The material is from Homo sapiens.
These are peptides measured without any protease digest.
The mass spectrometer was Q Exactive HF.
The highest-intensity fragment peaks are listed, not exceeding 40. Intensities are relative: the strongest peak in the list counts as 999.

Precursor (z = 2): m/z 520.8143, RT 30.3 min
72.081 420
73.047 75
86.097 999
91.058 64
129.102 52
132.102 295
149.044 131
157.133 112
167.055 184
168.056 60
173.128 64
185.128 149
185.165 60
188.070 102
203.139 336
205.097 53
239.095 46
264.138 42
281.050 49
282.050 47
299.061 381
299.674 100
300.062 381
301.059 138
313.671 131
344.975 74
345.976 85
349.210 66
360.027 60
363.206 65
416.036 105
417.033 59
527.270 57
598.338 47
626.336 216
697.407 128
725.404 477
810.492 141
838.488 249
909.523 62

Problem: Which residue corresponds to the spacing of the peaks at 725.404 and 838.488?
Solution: Difference 113.084, in line with leucine or isoleucine (L/I) (residue mass 113.084).

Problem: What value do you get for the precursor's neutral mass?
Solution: It is 1039.614 Da, since (m/z − 1.00728) × 2 gives that value.

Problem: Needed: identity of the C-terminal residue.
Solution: Leucine or isoleucine, i.e. L/I.

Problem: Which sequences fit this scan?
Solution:
* NQRQVVIAL [very high, 99%]

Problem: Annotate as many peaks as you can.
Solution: y1 at 132.102, y2 at 203.139, b4 at 527.270, b4 2+ at 264.138, b5 at 626.336, b5 2+ at 313.671, b6 at 725.404, b6 2+ at 363.206, b7 at 838.488, b8 at 909.523, y2-H2O at 185.128, a5 at 598.338, a6 at 697.407, a7 at 810.492, V immonium at 72.081, L/I immonium at 86.097

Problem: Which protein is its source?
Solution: Splicing factor 3B subunit 3 (SF3B3, Q15393), residues 550 to 558.

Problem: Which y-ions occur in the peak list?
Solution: y1 and y2.